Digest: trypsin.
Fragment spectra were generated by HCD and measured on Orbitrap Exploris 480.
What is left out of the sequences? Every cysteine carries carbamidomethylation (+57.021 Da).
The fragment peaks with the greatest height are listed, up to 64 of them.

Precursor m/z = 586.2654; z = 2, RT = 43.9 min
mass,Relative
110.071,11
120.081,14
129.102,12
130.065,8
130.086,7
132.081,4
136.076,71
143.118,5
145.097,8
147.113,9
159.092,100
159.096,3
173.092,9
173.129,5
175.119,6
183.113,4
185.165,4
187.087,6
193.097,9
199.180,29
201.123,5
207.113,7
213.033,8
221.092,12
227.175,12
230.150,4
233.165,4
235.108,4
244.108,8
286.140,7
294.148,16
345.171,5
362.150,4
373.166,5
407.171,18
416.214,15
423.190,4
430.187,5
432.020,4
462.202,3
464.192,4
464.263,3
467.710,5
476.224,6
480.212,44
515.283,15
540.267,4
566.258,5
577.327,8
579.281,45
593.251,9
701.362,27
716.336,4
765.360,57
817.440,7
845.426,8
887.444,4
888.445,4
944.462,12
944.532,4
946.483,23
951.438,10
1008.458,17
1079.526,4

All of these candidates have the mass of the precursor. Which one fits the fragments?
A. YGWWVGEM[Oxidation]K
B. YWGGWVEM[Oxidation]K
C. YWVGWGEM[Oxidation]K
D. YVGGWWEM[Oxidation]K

The answer is A.

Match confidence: firm
Identified fragments: [(129.102, "y1-H2O"), (130.086, "y1-NH3"), (136.076, "Imm-Y"), (147.113, "y1"), (159.092, "Imm-W"), (193.097, "a2"), (221.092, "b2"), (230.150, "y2-CH4SO"), (244.108, "GW internal"), (286.140, "VGE internal"), (294.148, "y2"), (345.171, "WW-CO internal"), (373.166, "WW internal"), (407.171, "b3"), (416.214, "y4-CH4SO"), (423.190, "y3"), (430.187, "GWW internal"), (462.202, "y4-H2O"), (467.710, "y7-NH3^2"), (476.224, "y7^2"), (480.212, "y4"), (515.283, "y5-CH4SO"), (579.281, "y5"), (593.251, "b4"), (701.362, "y6-CH4SO"), (765.360, "y6"), (887.444, "y7-CH4SO"), (888.445, "y7-CH4SO isotope"), (944.462, "y8-CH4SO"), (951.438, "y7"), (1008.458, "y8")]